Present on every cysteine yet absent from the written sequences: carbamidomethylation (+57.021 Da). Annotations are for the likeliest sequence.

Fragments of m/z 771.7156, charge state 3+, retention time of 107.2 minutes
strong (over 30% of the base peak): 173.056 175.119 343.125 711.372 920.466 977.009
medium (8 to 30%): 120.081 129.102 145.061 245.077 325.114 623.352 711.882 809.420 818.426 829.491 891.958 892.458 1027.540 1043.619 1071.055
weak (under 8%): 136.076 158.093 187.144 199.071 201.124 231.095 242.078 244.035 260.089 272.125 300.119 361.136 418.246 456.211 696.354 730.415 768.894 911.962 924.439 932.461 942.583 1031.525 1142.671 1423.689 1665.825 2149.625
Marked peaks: 175.12 [y1], 418.25 [y3], 809.42 [y6], 924.44 [y7], 711.37 [y11^2+], 768.89 [y12^2+], 818.43 [y13^2+], 891.96 [y14^2+], 920.47 [y15^2+], 977.01 [y16^2+], 1027.54 [y17^2+], 1071.06 [y18^2+], 173.06 [b1], 260.09 [b2], 361.14 [b3], 158.09 [y1-NH3], 911.96 [y15-NH3^2+], 242.08 [b2-H2O], 343.13 [b3-H2O], 456.21 [b4-H2O], 145.06 [a1], 120.08 [immonium F], 136.08 [immonium Y], 892.46 [y14^2+ 13C]
Peptide call: [Carbamyl]-ESTLGFVDLLRDDYVEKDR
Estimated confidence: 90%
Mods: carbamylation on the N-terminus; Molecular formula: C100H157N27O36; Theoretical neutral mass: 2312.1285 Da; Explained intensity: 73%; Cleavages seen: 12 of 18; Protein's organism: Arabidopsis thaliana; Order not shown by the fragments: L9-D12, Y14-E16, K17-D18

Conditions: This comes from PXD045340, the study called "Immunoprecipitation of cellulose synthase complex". The sample comes from Arabidopsis thaliana. Sample conditions: material: seedlings; genotype: expressing LTi6b-GFP; treatment: control bait LTi6b-GFP; time: 10 days old; extract: GFP-Trap immunoprecipitation, on-bead trypsin digest. Proteolysis: trypsin. Mass spectrometer Q Exactive, fragmentation HCD.